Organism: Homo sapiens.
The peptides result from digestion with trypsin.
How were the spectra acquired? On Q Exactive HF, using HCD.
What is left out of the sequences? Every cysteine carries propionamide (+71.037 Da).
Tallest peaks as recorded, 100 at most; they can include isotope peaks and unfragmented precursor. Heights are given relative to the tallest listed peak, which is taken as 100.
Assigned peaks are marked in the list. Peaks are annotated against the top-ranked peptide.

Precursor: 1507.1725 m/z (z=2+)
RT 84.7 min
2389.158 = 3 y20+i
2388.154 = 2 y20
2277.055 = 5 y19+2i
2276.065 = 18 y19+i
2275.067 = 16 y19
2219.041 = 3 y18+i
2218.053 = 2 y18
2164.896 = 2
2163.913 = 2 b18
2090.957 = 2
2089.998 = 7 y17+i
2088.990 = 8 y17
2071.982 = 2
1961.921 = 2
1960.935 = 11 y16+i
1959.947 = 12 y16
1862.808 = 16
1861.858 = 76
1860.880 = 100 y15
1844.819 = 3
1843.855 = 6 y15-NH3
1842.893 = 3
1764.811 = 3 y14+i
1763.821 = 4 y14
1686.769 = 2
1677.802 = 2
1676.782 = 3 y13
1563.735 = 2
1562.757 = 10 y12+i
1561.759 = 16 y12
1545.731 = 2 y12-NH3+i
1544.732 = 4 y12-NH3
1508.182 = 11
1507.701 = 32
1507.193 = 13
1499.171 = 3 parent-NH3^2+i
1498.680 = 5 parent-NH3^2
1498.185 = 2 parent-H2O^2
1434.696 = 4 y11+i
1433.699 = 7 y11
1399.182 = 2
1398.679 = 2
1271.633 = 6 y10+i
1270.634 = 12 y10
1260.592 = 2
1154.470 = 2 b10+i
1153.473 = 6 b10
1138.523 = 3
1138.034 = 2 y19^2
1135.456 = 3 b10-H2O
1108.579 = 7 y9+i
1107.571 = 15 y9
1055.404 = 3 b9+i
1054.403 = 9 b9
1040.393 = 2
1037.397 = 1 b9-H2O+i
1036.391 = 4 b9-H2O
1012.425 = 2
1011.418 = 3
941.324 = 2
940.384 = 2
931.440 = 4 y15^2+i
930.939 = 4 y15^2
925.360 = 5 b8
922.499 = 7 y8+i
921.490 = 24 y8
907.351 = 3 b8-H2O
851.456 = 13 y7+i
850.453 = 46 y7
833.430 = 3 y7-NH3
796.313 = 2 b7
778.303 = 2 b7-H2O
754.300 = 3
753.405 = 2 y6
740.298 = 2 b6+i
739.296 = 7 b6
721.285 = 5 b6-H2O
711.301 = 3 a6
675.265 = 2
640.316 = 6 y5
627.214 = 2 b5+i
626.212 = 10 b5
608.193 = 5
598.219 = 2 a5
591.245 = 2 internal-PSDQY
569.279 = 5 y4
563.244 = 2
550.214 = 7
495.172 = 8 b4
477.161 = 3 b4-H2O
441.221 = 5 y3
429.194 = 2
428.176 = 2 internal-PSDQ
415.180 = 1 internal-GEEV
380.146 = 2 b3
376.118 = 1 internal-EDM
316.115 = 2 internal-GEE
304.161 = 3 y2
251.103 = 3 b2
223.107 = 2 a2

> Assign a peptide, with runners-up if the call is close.
SYEDMIGEEVPSDQYYWAPLAQHER
Reliability: 99%

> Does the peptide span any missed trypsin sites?
No missed cleavages.